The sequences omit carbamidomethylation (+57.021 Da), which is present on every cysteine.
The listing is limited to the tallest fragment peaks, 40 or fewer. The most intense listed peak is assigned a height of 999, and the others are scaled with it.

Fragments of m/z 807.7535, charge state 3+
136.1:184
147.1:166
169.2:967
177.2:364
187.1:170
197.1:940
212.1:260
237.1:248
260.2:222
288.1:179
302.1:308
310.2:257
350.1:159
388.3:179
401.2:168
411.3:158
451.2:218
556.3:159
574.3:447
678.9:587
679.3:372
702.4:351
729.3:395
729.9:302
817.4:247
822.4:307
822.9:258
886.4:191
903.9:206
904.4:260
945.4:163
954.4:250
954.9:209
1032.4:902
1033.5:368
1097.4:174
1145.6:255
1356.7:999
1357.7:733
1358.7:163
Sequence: GFPVLTYGETPNISQDKWQLK (near certain)
Modified residues: none
Formula: C112H169N27O33
Calculated monoisotopic mass: 2420.2376 Da
Source protein: Oxidoreductase, molybdopterin binding (Tery_2603, Q111M6)
Residues: 26-46
Species: Trichodesmium erythraeum
Precursor neutral mass: 2420.239 Da
Stretches of unproven order: G1-P3, G8-E9, P11-N12
Assigned peaks: imm. Y 136.1, y1 147.1, a2 177.2, b2-H2O 187.1, y2 260.2, y4^2 288.1, b3 302.1, y3 388.3, b4 401.2, y4-H2O 556.3, y4 574.3, y11^2 678.9, y5 702.4, y12^2 729.3, y6 817.4, y14^2 822.4, y15^2 904.4, y7 945.4, y16^2 954.4, y8 1032.4, y8 isotope 1033.5, y9 1145.6, y11 1356.7, y11 isotope 1357.7

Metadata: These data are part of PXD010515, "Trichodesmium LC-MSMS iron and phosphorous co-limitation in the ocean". The biological material was derived from Trichodesmium erythraeum IMS101. Experimental condition: strain: IMS101. Proteins were cut into peptides with trypsin. Which instrument? Orbitrap Fusion. The fragment scans are low resolution (about ±0.5 m/z).